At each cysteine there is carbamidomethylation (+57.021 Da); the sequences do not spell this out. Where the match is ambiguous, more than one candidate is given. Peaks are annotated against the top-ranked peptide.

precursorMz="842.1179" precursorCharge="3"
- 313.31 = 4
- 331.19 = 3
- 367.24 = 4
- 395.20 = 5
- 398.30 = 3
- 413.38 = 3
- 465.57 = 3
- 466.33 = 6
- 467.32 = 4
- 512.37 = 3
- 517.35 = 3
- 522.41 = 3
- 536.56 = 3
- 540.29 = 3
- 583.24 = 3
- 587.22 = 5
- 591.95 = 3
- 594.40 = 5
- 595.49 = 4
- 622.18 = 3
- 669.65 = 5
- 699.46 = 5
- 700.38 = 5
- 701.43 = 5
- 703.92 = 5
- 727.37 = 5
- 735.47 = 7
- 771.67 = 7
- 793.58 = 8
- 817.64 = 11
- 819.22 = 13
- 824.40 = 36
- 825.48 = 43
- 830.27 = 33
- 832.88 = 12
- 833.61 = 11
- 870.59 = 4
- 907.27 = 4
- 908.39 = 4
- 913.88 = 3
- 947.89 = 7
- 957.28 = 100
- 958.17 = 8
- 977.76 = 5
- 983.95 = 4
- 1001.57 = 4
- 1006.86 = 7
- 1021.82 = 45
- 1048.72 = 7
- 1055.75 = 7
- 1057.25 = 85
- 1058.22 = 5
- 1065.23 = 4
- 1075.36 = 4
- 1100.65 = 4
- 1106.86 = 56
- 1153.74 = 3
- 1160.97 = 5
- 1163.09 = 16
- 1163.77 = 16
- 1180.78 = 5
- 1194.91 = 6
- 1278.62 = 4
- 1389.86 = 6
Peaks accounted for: y4 (512.37), y18^2 (957.28), y19^2 +E (1021.82), y20^2 +A (1057.25), y21^2 +V (1106.86), y22^2 +I (1163.09), b3 +QAI (313.31), b4-17 (395.20), b5-17 (466.33), b6-18 (594.40), b9-18 (819.22)
Suggested sequence: QAIVAEPAGALSVSALENYKDHIK
P(correct): 90%
Modifications: none | Chemical formula: C112H182N30O36 | Calculated monoisotopic mass: 2523.3333 Da | Matched intensity: 48% | Bonds covered: 6 of 23

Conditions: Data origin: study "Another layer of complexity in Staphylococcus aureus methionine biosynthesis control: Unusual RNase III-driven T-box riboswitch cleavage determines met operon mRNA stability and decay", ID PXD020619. The sample derives from Staphylococcus aureus subsp. aureus str. Newman. Recorded for this sample: strain: Newman; material: cells; medium: chemically defined medium without methionine; treatment: methionine addition after methionine deprivation; dose: 10 mM methionine. Protein digestion was performed with trypsin. Expect fragment mass errors of up to 0.5 m/z.